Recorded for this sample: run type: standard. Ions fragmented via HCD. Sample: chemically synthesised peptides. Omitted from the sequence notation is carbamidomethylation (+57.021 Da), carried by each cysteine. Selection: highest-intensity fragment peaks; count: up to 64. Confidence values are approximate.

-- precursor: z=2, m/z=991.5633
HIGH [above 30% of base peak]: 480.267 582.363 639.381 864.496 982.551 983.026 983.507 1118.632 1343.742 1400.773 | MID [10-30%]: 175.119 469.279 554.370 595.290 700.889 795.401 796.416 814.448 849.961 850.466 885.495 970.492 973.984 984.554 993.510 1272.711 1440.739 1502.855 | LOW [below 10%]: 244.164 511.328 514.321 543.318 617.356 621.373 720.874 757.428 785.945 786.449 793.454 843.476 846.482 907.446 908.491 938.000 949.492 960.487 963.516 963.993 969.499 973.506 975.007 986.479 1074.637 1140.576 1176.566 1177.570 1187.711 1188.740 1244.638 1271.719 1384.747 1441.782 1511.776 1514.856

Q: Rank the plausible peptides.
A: {"VLAAGGLGPGAPLISLDPAHR": 0.99}

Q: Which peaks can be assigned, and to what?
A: {"y4": 480.267, "y10": 1118.632, "precursor-H2O 2+": 982.551, "y13": 1343.742, "y14": 1400.773, "b11": 864.496, "b7": 582.363, "b8": 639.381, "y19 2+": 885.495, "y7": 795.401, "y18 2+ M+1": 850.466, "b17": 1502.855, "y18 2+": 849.961, "y17 2+": 814.448, "y5": 595.290, "b6": 469.279, "y1": 175.119, "y14 2+": 700.889, "a7": 554.370, "y16 2+ M+1": 786.449, "b14": 1187.711, "y8": 908.491, "b8-H2O": 621.373, "b11-H2O": 846.482, "b13": 1074.637, "b10": 793.454, "y15 2+": 757.428, "y16 2+": 785.945}

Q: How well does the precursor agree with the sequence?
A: m/z (calc) = 991.5627; error = +0.6 ppm.

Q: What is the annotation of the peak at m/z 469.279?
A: At m/z 469.279: b6, corresponding to the first 6 residues (VLAAGG), charge 1+.